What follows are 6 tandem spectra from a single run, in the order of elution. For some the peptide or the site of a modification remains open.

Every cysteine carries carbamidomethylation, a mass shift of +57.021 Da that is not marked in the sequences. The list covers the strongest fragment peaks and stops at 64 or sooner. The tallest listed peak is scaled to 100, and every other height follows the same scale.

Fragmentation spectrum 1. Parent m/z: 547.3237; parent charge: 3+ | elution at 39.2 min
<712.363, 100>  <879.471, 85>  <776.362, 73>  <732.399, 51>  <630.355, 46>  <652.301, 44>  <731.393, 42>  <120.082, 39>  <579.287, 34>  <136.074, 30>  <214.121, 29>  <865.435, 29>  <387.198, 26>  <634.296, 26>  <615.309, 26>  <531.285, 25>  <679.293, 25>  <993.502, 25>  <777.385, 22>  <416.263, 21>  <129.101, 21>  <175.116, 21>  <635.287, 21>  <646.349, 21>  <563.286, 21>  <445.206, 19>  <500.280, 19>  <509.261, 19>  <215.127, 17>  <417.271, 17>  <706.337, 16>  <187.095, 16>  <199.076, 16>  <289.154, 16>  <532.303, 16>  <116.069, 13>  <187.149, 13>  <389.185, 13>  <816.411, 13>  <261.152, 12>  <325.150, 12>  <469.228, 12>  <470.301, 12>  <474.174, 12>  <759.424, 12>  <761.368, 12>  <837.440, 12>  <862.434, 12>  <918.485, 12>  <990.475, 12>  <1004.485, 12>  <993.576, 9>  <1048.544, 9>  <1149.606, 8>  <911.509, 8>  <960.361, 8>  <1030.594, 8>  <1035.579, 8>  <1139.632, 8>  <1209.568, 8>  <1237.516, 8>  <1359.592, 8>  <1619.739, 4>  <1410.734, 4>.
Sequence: none found
Neutral mass: 1638.949 Da

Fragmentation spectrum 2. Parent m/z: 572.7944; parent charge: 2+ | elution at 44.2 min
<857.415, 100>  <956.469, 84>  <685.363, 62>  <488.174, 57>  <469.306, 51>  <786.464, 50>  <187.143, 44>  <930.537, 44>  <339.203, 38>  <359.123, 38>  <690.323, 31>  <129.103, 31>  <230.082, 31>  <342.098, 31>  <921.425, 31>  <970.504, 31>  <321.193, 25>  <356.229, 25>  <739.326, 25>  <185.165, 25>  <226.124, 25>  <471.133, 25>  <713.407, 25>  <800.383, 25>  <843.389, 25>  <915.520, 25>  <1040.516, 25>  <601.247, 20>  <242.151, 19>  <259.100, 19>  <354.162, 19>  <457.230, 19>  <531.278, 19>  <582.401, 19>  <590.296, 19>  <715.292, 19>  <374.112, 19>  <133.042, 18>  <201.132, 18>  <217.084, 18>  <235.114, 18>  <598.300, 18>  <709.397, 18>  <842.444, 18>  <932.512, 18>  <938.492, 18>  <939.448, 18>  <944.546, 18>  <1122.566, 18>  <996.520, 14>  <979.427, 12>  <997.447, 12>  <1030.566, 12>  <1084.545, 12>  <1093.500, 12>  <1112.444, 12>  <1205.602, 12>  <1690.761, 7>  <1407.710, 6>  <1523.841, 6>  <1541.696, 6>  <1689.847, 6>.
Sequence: unassigned
Neutral mass: 1143.574 Da

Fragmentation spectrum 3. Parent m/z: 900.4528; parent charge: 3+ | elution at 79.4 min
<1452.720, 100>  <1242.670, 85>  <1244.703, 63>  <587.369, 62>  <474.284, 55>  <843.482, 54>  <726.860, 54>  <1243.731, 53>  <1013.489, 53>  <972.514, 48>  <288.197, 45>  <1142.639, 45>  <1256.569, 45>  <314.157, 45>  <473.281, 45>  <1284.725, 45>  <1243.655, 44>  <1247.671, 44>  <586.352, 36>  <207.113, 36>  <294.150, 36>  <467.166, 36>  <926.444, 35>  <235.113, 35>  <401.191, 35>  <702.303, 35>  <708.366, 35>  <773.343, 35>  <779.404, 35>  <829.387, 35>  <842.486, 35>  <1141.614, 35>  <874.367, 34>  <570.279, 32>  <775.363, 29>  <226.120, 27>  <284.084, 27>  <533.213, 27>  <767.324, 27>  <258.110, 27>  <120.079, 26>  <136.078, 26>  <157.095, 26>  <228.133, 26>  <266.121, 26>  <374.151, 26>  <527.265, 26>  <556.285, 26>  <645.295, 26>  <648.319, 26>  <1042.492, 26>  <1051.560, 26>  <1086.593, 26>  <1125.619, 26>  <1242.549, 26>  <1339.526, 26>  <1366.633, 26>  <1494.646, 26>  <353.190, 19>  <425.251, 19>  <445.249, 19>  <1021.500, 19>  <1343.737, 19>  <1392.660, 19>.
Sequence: unknown
Neutral mass: 2698.337 Da

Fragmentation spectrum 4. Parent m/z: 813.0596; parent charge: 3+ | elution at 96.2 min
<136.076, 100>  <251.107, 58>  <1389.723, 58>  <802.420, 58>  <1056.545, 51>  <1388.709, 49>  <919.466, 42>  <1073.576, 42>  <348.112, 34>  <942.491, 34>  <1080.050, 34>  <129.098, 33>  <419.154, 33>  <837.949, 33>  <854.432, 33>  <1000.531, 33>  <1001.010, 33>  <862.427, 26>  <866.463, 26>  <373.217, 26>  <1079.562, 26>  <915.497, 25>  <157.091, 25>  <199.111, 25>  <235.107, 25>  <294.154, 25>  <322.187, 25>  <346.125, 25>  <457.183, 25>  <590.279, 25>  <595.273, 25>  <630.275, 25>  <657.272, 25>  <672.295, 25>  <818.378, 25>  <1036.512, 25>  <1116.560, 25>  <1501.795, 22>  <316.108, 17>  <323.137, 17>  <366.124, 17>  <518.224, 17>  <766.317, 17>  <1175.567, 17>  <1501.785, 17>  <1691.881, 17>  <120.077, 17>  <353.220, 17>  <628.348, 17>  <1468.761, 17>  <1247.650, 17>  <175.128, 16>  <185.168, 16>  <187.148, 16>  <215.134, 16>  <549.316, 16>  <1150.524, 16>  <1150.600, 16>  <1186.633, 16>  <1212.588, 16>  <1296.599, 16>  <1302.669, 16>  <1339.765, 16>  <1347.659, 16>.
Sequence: unassigned
Neutral mass: 2436.157 Da

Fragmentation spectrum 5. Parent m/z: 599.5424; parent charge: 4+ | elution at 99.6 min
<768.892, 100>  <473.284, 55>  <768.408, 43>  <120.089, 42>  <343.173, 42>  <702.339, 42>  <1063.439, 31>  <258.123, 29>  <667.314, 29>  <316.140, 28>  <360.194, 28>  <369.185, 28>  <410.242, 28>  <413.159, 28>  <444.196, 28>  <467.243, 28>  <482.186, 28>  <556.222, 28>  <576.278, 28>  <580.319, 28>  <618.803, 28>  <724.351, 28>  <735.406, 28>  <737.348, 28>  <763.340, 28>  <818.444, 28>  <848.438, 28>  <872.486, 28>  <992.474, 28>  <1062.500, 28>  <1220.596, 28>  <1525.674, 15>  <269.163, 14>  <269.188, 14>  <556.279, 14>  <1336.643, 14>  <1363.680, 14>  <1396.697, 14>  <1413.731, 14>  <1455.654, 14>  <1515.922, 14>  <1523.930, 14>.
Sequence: no confident match
Neutral mass: 2394.140 Da

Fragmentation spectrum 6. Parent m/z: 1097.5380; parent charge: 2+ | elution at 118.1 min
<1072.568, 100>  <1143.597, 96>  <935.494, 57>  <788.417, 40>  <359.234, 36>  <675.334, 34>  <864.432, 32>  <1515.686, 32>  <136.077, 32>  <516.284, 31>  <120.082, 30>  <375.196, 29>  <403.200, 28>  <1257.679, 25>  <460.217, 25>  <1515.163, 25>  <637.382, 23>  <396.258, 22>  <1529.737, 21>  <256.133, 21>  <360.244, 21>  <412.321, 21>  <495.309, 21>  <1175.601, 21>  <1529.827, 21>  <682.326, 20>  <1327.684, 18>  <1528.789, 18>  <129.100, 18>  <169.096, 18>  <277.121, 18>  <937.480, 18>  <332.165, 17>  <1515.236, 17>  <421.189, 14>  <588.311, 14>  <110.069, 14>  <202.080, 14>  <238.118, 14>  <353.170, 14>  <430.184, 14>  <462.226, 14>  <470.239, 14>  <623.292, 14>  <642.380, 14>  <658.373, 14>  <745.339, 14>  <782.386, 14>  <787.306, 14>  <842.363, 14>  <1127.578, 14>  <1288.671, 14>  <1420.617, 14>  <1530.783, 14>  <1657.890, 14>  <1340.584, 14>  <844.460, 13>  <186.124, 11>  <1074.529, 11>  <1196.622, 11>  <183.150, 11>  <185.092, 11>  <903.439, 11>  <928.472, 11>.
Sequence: no peptide assigned
Neutral mass: 2193.061 Da

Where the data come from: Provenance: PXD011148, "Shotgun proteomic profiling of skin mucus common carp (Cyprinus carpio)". The origin of the sample is Cyprinus carpio. Conditions of this sample: material: skin mucus; treatment: Ichthyophthirius multifiliis exposure by cohabitation; time: 9 days post-exposure; group: exposed 9 days. Peptides were generated by digestion with trypsin. Acquisition was done on TripleTOF 5600.